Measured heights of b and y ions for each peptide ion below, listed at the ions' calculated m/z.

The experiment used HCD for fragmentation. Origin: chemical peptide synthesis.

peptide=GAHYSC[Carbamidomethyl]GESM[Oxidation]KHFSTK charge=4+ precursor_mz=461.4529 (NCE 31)
129.066 9 b2
147.113 28 y1
248.160 20 y2
258.614 15 b5++
266.125 47 b3
335.193 30 y3
338.629 20 b6++
389.854 14 y10+++
429.188 17 b4
443.197 9 y11+++
447.729 11 y7++
482.261 37 y4
491.245 93 y8++
516.220 47 b5
555.766 22 y9++
572.249 19 y14+++
584.277 100 y10++
619.320 35 y5
664.292 22 y11++
707.808 10 y12++
733.272 22 b7
747.415 19 y6

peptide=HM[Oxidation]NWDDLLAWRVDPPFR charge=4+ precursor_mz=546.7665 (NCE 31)
175.119 7 y1
258.650 2 y4++
285.102 5 b2
293.116 1 b4++
350.629 2 b5++
399.145 5 b3
408.142 1 b6++
419.240 2 y3
516.293 100 y4
536.788 14 y8++
572.307 47 y9++
585.224 5 b4
628.849 27 y10++
685.391 6 y11++
700.251 5 b5
742.904 3 y12++
815.278 39 b6
928.362 18 b7

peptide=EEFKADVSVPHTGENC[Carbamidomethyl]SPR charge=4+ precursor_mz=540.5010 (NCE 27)
175.119 4 y1
259.092 2 b2
260.121 6 y4++
272.172 28 y2
317.142 2 y5++
359.204 26 y3
460.698 2 y8++
519.234 12 y4
577.754 100 y10++
585.281 7 y16+++
620.304 3 b11++
627.288 10 y11++
633.277 5 y5
634.304 16 y17+++
662.295 13 b18+++
670.804 29 y12++
677.318 4 y18+++
720.320 9 b6
720.338 9 y13++
763.860 3 b14++
777.852 3 y14++
813.370 5 y15++
819.341 8 y7
820.881 3 b15++
906.420 2 b8
920.389 13 y8
1057.448 2 y9
1154.501 3 y10

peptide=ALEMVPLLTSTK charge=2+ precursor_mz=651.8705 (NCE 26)
147.113 1 y1
185.128 22 b2
248.160 1 y2
314.171 21 b3
335.193 2 y3
380.234 10 y7++
429.768 1 y8++
436.240 4 y4
445.212 17 b4
544.280 15 b5
549.324 2 y5
559.810 2 y10++
616.352 1 y11++
641.333 1 b6
662.408 1 y6
754.417 1 b7
759.461 100 y7
858.529 18 y8
867.501 1 b8
968.549 1 b9
989.570 21 y9
1118.613 21 y10

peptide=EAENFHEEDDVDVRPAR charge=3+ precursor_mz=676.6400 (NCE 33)
175.119 9 y1
201.087 5 b2
299.693 100 y5++
330.130 4 b3
343.209 7 y3
357.206 1 y6++
406.741 22 y7++
444.173 3 b4
464.254 8 y8++
521.767 4 y9++
586.289 9 y10++
598.378 8 y5
650.810 21 y11++
719.339 31 y12++
728.300 3 b6
792.874 9 y13++
849.895 8 y14++
914.416 4 y15++
1101.412 2 b9
1216.439 1 b10
1430.534 3 b12

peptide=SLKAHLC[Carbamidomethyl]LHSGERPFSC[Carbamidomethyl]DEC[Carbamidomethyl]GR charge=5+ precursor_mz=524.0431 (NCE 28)
175.119 6 y1
201.123 19 b2
232.140 38 y2
269.161 14 b5++
354.196 13 b9+++
383.206 9 b10+++
392.171 100 y3
398.639 8 y6++
400.255 4 b4
497.261 7 b13+++
521.214 62 y4
530.790 27 b9++
537.314 9 b5
578.635 10 b15+++
607.646 28 b16+++
636.241 21 y5
656.270 7 y16+++
660.989 27 b17+++
693.965 16 y17+++
699.332 76 b18+++
735.298 20 y12++
742.346 21 b19+++
778.814 22 y13++

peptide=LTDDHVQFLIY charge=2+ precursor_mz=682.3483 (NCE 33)
182.081 32 y1
215.139 11 b2
295.165 23 y2
405.193 8 b7++
408.249 1 y3
445.193 1 b4
478.727 12 b8++
535.269 4 b9++
582.252 13 b5
681.320 23 b6
809.379 36 b7
956.447 100 b8
1069.531 60 b9
1182.615 6 b10

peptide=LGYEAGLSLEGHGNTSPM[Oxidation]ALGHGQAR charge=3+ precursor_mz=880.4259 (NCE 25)
171.113 7 b2
175.119 5 y1
246.156 4 y2
284.651 4 y5++
313.162 5 y6++
334.176 22 b3
369.704 2 y7++
405.222 3 y8++
431.236 15 y4
463.219 23 b4
527.267 63 y10++
534.256 18 b5
568.295 10 y5
570.783 11 y11++
591.277 15 b6
621.306 5 y12++
625.316 30 y6
678.328 5 y13++
699.836 2 b14++
704.361 18 b7
706.839 11 y14++
738.401 10 y7
750.360 4 b15++
775.368 10 y15++
791.393 6 b8
793.876 5 b16++
803.879 28 y16++
809.438 7 y8
868.400 34 y17++
904.477 2 b9
915.920 4 b18++
924.942 21 y18++
951.439 5 b19++
956.473 2 y9
968.458 76 y19++
1025.000 17 y20++
1033.520 5 b10
1036.491 3 b21++
1053.511 100 y21++
1053.526 100 y10
1089.029 54 y22++
1105.021 4 b22++
1140.558 5 y11
1153.551 21 y23++
1197.561 2 b24++
1227.600 5 b12
1241.606 3 y12
1263.593 8 y25++
1412.670 3 y14
1499.713 3 b15
1586.745 8 b16

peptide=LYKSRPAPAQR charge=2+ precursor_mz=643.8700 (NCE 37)
175.119 63 y1
441.749 12 y8++
471.267 11 y4
639.357 100 y6
648.383 24 b5
816.473 11 b7
1112.621 22 b10

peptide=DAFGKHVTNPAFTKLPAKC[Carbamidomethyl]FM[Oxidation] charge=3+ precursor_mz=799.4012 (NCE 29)
166.053 9 y1
187.071 5 b2
313.122 11 y2
334.140 5 b3
385.172 3 y6++
391.161 6 b4
428.719 2 b8++
441.714 2 y7++
473.152 11 y3
485.741 7 b9++
505.762 3 y8++
519.256 4 b5
534.267 8 b10++
556.286 9 y9++
569.786 21 b11++
601.247 8 y4
629.820 8 y10++
643.320 14 b12++
656.315 3 b6
672.284 3 y5
693.844 11 b13++
713.865 9 y12++
755.383 11 b7
757.891 19 b14++
769.337 100 y6
770.886 2 y13++
814.433 45 b15++
821.410 5 y14++
856.431 5 b8
870.944 5 y15++
882.421 31 y7
898.478 2 b17++
939.474 20 y16++
962.526 4 b18++
970.474 14 b9
1010.516 8 y8
1032.032 3 y18++
1042.541 2 b19++
1111.564 11 y9
1116.075 2 b20++
1138.564 7 b11
1258.632 7 y10
1285.632 7 b12
1386.680 3 b13

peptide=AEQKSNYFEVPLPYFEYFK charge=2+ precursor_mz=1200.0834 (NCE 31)
147.113 7 y1
201.087 15 b2
294.181 18 y2
329.146 28 b3
457.241 32 b4
457.245 32 y3
544.273 17 b5
586.287 19 y4
647.309 1 b11++
658.315 13 b6
733.356 19 y5
821.379 20 b7
896.419 5 y6
968.447 10 b8
993.472 79 y7
1036.014 6 y16++
1097.490 12 b9
1100.043 3 y17++
1106.556 5 y8
1196.558 33 b10
1203.609 100 y9
1302.677 21 y10
1406.695 11 b12
1431.719 9 y11
1578.788 10 y12

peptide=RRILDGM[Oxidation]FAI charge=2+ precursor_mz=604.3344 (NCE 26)
132.102 5 y1
203.139 8 y2
327.706 100 b5++
350.207 7 y3
429.734 5 b7++
503.269 9 b8++
538.787 42 b9++
539.378 6 b4
554.264 23 y5
654.405 86 b5

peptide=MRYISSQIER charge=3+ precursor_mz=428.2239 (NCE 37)
175.119 100 y1
288.149 60 b2
304.162 43 y2
326.168 5 b5++
417.246 69 y3
451.212 42 b3
545.304 22 y4
564.296 22 b4
632.336 25 y5
651.328 15 b5
719.368 11 y6
738.360 10 b6